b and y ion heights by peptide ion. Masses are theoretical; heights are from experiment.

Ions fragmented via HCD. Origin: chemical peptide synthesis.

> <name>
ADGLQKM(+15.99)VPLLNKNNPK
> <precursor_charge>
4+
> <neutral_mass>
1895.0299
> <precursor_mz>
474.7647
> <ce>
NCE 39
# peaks
147.113 <69> y1 | 187.071 <48> b2 | 244.093 <17> b3 | 244.166 <100> y2
300.677 <4> y5++ | 357.177 <13> b4 | 357.698 <11> y6++ | 358.208 <28> y3
414.240 <16> y7++ | 470.782 <13> y8++ | 472.251 <47> y4 | 485.235 <8> b5
519.309 <50> y9++ | 568.843 <6> y10++ | 600.346 <35> y5 | 613.330 <9> b6
714.389 <75> y6 | 827.473 <54> y7 | 859.434 <3> b8 | 940.557 <18> y8
1037.610 <32> y9 | 1136.679 <4> y10

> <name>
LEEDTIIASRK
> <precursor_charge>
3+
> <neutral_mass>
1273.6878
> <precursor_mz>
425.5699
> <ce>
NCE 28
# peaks
147.113 <41> y1 | 231.145 <9> y4++ | 243.134 <33> b2 | 287.687 <15> y5++
344.229 <5> y6++ | 372.177 <6> b3 | 390.246 <19> y3 | 394.753 <12> y7++
452.267 <14> y8++ | 461.283 <100> y4 | 516.788 <75> y9++ | 574.367 <98> y5
581.309 <96> y10++ | 588.251 <17> b5 | 687.451 <14> y6 | 701.335 <7> b6
788.499 <7> y7 | 903.526 <7> y8

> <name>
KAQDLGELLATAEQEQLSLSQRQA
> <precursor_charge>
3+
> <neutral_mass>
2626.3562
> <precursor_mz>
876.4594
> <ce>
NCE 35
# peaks
200.139 <14> b2 | 218.114 <8> y2 | 374.215 <22> y3 | 428.232 <8> b8++
443.225 <11> b4 | 484.774 <12> b9++ | 502.273 <20> y4 | 556.309 <13> b5
570.817 <9> b11++ | 589.305 <97> y5 | 702.389 <74> y6 | 742.373 <42> b7
789.421 <100> y7 | 855.457 <64> b8 | 902.505 <50> y8 | 968.541 <31> b9
1030.564 <34> y9 | 1039.578 <34> b10 | 1140.626 <16> b11 | 1159.607 <35> y10
1287.665 <10> y11

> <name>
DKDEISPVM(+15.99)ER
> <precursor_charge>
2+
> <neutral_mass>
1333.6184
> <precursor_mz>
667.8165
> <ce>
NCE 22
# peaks
175.119 <7> y1 | 244.129 <23> b2 | 304.162 <3> y2 | 359.156 <20> b3
451.197 <3> y3 | 488.199 <24> b4 | 550.265 <1> y4 | 601.283 <55> b5
610.303 <34> y10++ | 647.318 <49> y5 | 688.315 <24> b6 | 734.350 <100> y6
847.434 <29> y7 | 884.436 <2> b8 | 976.477 <17> y8 | 1031.471 <2> b9
1091.504 <34> y9 | 1160.514 <4> b10

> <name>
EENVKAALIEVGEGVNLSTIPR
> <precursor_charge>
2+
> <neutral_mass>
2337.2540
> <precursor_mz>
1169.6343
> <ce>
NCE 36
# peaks
175.119 <25> y1 | 259.092 <33> b2 | 272.172 <43> y2 | 373.135 <88> b3
472.204 <27> b4 | 573.336 <17> y5 | 600.299 <11> b5 | 671.336 <43> b6
742.373 <27> b7 | 800.462 <13> y7 | 956.552 <47> y9 | 1085.595 <16> y10
1142.616 <87> y11 | 1241.685 <61> y12 | 1370.727 <100> y13 | 1483.812 <72> y14
1596.896 <57> y15 | 1667.933 <76> y16 | 1738.970 <53> y17 | 1867.065 <20> y18

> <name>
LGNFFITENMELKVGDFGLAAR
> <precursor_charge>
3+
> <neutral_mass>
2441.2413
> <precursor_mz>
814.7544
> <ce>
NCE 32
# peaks
171.113 <13> b2 | 175.119 <11> y1 | 246.156 <2> y2 | 285.156 <55> b3
317.193 <6> y3 | 432.224 <14> b4 | 487.299 <10> y5 | 517.293 <7> y10++
573.835 <2> y11++ | 579.293 <8> b5 | 634.367 <59> y6 | 638.356 <4> y12++
703.877 <5> y13++ | 749.394 <11> y7 | 760.898 <15> y14++ | 806.416 <100> y8
825.419 <17> y15++ | 875.943 <67> y16++ | 905.484 <78> y9 | 932.485 <50> y17++
1006.019 <40> y18++ | 1033.579 <50> y10 | 1079.554 <12> y19++ | 1136.575 <3> y20++
1146.663 <30> y11 | 1165.086 <6> y21++ | 1275.706 <23> y12 | 1406.746 <11> y13
1520.789 <10> y14 | 1649.832 <4> y15 | 1750.879 <6> y16

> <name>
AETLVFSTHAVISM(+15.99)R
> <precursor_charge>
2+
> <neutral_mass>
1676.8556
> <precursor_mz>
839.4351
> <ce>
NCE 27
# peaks
302.135 <55> b3 | 415.219 <29> b4 | 415.221 <29> y7++ | 514.287 <39> b5
582.795 <23> y10++ | 632.329 <32> y11++ | 739.395 <31> y13++ | 829.435 <28> y7
1017.515 <39> y9 | 1156.600 <18> b11 | 1164.583 <100> y10 | 1263.651 <32> y11
1269.684 <25> b12

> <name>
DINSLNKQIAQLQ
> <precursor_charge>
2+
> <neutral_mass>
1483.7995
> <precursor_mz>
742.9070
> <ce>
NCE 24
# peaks
147.076 <56> y1 | 229.118 <7> b2 | 260.160 <100> y2 | 343.161 <7> b3
388.219 <22> y3 | 430.193 <9> b4 | 457.241 <5> b8++ | 459.256 <26> y4
513.783 <14> b9++ | 543.277 <5> b5 | 549.301 <26> b10++ | 572.340 <6> y5
613.330 <63> b11++ | 628.852 <6> y11++ | 657.320 <5> b6 | 669.872 <39> b12++
700.399 <2> y6 | 785.415 <4> b7 | 828.494 <5> y7 | 913.474 <15> b8
942.537 <17> y8 | 1026.558 <41> b9 | 1055.621 <4> y9 | 1097.595 <32> b10
1142.653 <4> y10 | 1225.654 <39> b11 | 1256.696 <2> y11 | 1338.738 <15> b12

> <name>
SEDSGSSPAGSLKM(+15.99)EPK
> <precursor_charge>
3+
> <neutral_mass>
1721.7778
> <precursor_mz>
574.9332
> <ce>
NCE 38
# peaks
122.586 <3> y2++ | 147.113 <27> y1 | 187.108 <3> y3++ | 217.082 <90> b2
244.166 <69> y2 | 332.109 <27> b3 | 373.208 <5> y3 | 453.242 <11> y8++
488.760 <15> y9++ | 520.244 <15> y4 | 537.287 <100> y10++ | 580.803 <26> y11++
624.319 <9> y12++ | 648.339 <15> y5 | 652.829 <11> y13++ | 696.345 <18> y14++
753.859 <8> y15++ | 761.423 <9> y6 | 848.455 <11> y7 | 905.476 <33> y8
976.513 <19> y9 | 1073.566 <46> y10 | 1160.598 <7> y11

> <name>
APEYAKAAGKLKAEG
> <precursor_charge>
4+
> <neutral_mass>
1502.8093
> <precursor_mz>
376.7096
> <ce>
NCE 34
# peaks
169.097 <24> b2 | 205.082 <18> y2 | 276.119 <20> y3 | 298.140 <17> b3
323.200 <16> y6++ | 330.671 <34> b6++ | 351.711 <29> y7++ | 366.190 <21> b7++
387.229 <48> y8++ | 402.900 <10> y12+++ | 404.214 <100> y4 | 410.240 <13> b12+++
422.748 <38> y9++ | 461.203 <57> b4 | 486.795 <55> y10++ | 517.298 <84> y5
522.314 <49> y11++ | 603.846 <44> y12++ | 645.393 <15> y6 | 668.367 <31> y13++
702.414 <59> y7 | 773.452 <62> y8 | 844.489 <74> y9 | 972.584 <11> y10
1043.621 <10> y11

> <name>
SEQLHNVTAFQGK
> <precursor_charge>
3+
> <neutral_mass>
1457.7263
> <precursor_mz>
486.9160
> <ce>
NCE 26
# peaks
147.113 <10> y1 | 204.134 <17> y2 | 217.082 <77> b2 | 240.134 <3> y4++
275.653 <4> y5++ | 298.145 <3> b5++ | 326.177 <9> y6++ | 332.193 <13> y3
345.140 <10> b3 | 355.167 <14> b6++ | 404.701 <10> b7++ | 455.225 <13> b8++
458.225 <3> b4 | 479.261 <41> y4 | 490.743 <2> b9++ | 501.262 <52> y9++
550.298 <84> y5 | 557.804 <46> y10++ | 595.283 <6> b5 | 621.833 <100> y11++
651.346 <96> y6 | 686.354 <27> y12++ | 709.326 <27> b6 | 750.414 <12> y7
808.395 <15> b7 | 864.457 <24> y8 | 980.480 <2> b9 | 1001.516 <10> y9

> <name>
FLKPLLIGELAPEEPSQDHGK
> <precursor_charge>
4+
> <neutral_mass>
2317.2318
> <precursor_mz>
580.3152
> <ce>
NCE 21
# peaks
147.113 <1> y1 | 204.134 <1> y2 | 261.160 <4> b2 | 300.199 <1> b5++
341.193 <2> y3 | 356.741 <9> b6++ | 375.172 <7> y10+++ | 384.685 <6> y7++
389.255 <2> b3 | 398.851 <2> y11+++ | 413.283 <11> b7++ | 436.546 <3> y12+++
441.794 <6> b8++ | 449.207 <1> y8++ | 456.220 <1> y4 | 479.560 <1> y13+++
498.567 <6> y14+++ | 506.315 <16> b9++ | 513.728 <1> y9++ | 536.262 <17> y15+++
562.254 <100> y10++ | 562.858 <10> b10++ | 573.956 <1> y16+++ | 584.279 <1> y5
597.773 <52> y11++ | 598.376 <5> b11++ | 599.392 <6> b5 | 644.002 <1> y18+++
654.315 <26> y12++ | 671.311 <1> y6 | 686.700 <6> y19+++ | 712.476 <50> b6
718.836 <12> y13++ | 724.395 <1> y20+++ | 724.716 <1> b20+++ | 747.347 <64> y14++
768.363 <7> y7 | 775.945 <1> b14++ | 803.889 <7> y15++ | 825.560 <10> b7
882.581 <3> b8 | 897.406 <1> y8 | 1011.624 <7> b9 | 1026.449 <1> y9
1123.501 <6> y10 | 1124.708 <1> b10 | 1194.539 <1> y11